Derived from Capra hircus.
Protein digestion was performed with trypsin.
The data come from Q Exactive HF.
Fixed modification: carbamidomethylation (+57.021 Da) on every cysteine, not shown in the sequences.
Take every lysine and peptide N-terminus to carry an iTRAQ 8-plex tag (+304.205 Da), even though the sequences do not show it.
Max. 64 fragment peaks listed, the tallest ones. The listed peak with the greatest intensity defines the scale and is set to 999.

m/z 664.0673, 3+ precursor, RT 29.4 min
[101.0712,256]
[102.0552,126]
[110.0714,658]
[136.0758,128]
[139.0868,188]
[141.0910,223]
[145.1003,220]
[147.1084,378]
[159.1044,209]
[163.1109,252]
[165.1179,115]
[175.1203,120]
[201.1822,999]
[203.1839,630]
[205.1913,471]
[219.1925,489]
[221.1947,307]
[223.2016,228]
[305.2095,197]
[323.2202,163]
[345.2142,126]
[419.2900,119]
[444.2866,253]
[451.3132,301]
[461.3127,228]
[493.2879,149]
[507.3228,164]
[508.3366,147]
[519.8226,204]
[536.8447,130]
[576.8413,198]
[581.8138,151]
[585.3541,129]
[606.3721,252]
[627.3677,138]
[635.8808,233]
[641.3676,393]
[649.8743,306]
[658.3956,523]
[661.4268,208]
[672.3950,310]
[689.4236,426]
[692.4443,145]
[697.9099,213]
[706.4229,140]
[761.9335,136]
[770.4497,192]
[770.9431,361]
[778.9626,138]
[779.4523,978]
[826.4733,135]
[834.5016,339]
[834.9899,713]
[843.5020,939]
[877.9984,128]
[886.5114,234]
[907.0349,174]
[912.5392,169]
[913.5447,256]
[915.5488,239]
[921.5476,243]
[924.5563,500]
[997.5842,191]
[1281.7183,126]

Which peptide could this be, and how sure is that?
RVEPLRNELQK
Match probability: 99%
Competing matches: none in contention

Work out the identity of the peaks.
101.0712 immonium Q; 102.0552 immonium E; 305.2095 intact tag; 345.2142 b3(2+); 451.3132 y1; 461.3127 b1; 519.8226 b6-NH3(2+); 576.8413 b7-NH3(2+); 585.3541 b7(2+); 641.3676 b8-NH3(2+); 649.8743 b8(2+); 658.3956 parent-NH3(3+); 661.4268 a3; 672.3950 b3-NH3; 689.4236 b3; 697.9099 b9-NH3(2+); 706.4229 b9(2+); 761.9335 b10-NH3(2+); 770.4497 b10(2+); 1281.7183 b8-NH3

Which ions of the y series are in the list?
y1.

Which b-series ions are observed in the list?
b1, b3, b7, b8, b9 and b10.